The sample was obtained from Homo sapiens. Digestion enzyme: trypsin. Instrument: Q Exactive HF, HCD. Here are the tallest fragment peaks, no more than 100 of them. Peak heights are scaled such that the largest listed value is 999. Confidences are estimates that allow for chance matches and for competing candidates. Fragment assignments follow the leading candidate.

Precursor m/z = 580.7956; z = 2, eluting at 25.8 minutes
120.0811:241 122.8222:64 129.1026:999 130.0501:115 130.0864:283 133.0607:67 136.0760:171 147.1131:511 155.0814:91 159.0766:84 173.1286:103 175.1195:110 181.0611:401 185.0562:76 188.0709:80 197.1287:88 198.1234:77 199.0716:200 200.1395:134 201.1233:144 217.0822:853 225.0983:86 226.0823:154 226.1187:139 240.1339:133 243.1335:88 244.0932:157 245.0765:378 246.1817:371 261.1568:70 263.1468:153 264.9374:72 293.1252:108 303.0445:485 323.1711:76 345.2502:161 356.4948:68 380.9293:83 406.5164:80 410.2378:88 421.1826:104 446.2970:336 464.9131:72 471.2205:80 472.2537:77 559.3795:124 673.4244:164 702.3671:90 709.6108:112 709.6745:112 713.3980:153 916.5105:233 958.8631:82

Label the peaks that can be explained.
147.11 is y1+ +K, 246.18 is y2+ +V, 345.25 is y3+ +V, 446.30 is y4+ +T, 559.38 is y5+ +I, 673.42 is y6+ +N, 916.51 is y8+ +NE, 245.08 is b2+ +DE, 129.10 is y1-H2O+, 130.09 is y1-NH3+, 217.08 is a2+, 471.22 is internal-NENI

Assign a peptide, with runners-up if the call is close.
DENENITVVK
Reliability: firm, 99%